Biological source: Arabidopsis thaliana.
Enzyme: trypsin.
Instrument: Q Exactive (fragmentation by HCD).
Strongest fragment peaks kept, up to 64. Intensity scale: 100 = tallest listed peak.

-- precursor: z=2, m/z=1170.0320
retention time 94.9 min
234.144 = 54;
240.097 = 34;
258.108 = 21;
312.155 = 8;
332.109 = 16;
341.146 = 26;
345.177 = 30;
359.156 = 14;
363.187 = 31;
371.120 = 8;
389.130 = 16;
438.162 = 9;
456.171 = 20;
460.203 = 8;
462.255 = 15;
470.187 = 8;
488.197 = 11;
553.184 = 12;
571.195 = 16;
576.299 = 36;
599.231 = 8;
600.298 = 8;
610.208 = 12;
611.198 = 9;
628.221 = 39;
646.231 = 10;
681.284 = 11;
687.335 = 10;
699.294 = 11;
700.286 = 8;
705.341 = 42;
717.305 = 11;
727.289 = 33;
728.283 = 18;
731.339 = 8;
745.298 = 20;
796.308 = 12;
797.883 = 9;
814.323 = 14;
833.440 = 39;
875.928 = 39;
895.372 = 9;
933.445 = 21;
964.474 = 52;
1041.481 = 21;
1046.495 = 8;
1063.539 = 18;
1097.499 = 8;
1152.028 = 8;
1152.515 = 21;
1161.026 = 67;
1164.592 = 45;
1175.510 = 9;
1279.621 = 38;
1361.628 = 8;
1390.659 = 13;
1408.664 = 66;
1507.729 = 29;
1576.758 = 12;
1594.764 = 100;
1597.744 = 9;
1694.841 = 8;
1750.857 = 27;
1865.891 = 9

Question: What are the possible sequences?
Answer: EQTDDGVSVEDTVMKENVESK, 99%

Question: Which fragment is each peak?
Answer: 234.144: y2; 240.097: b2-H2O; 258.108: b2; 332.109: int. TDD; 341.146: b3-H2O; 345.177: y3-H2O; 359.156: b3; 363.187: y3; 389.130: int. TDDG; 456.171: b4-H2O; 462.255: y4; 571.195: b5-H2O; 576.299: y5; 628.221: b6-H2O; 646.231: b6; 687.335: y6-H2O; 705.341: y6; 717.305: a7; 727.289: b7-H2O; 745.298: b7; 797.883: y14^2+; 814.323: b8-H2O; 833.440: y7; 875.928: y16^2+; 933.445: y17^2+; 964.474: y8; 1041.481: y19^2+; 1063.539: y9; 1161.026: prec-H2O^2+; 1164.592: y10; 1279.621: y11; 1390.659: y12-H2O; 1408.664: y12; 1507.729: y13; 1576.758: y14-H2O; 1594.764: y14; 1750.857: y16; 1865.891: y17

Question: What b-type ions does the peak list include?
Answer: b2, b3, b6 and b7.

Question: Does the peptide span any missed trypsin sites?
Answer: The chain stayed uncut after K15, which makes 1.